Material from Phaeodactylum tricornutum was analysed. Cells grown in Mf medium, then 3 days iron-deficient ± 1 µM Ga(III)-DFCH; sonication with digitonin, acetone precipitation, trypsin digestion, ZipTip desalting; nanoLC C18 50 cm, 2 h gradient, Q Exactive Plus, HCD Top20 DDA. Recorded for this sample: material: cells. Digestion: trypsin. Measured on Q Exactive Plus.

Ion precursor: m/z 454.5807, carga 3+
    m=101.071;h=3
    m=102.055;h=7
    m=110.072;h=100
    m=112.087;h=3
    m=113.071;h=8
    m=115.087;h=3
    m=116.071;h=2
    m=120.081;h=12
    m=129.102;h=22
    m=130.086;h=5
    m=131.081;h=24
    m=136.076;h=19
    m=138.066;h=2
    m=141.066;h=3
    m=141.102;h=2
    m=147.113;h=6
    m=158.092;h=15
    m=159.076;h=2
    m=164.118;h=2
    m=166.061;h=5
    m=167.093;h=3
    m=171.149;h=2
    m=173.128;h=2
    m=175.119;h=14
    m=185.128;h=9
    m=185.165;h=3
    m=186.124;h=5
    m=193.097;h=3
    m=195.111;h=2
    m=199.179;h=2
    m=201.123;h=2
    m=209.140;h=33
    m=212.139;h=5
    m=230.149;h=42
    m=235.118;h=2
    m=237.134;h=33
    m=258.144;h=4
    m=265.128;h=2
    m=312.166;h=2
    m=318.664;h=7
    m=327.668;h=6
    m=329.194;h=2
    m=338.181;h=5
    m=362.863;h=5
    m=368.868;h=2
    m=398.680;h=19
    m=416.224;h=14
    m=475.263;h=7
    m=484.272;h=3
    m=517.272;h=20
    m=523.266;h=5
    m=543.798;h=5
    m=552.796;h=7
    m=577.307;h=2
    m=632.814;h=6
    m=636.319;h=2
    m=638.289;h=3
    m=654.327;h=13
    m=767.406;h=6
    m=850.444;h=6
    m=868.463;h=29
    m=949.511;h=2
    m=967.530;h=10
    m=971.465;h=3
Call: (cam)-TVHVTLHTSGPR
Certainty: 0.85
Runners-up: n/a
Theoretical neutral mass: 1360.7211 Da | Matched intensity: 71% | Cleavages seen: 10 of 11 | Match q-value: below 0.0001 | Measured neutral mass: 1360.720 Da | Residues whose order the peaks leave open: G10-P11
Marked peaks:
- 110.072: immonium H
- 112.087: immonium R-NH3
- 131.081: a1
- 158.092: y1-NH3
- 159.076: b1
- 173.128: VT-CO internal
- 175.119: y1
- 201.123: VT internal
- 209.140: VH-CO internal
- 230.149: a2
- 237.134: VH internal
- 258.144: b2
- 312.166: y3-NH3
- 318.664: y6-H2O^2
- 327.668: y6^2
- 329.194: y3
- 338.181: HVT internal
- 368.868: y10^3
- 416.224: y4
- 475.263: y9-H2O^2
- 484.272: y9^2
- 517.272: y5
- 543.798: y10-H2O^2
- 552.796: y10^2
- 577.307: b5-H2O
- 636.319: y6-H2O
- 654.327: y6
- 767.406: y7
- 850.444: y8-H2O
- 868.463: y8
- 949.511: y9-H2O
- 967.530: y9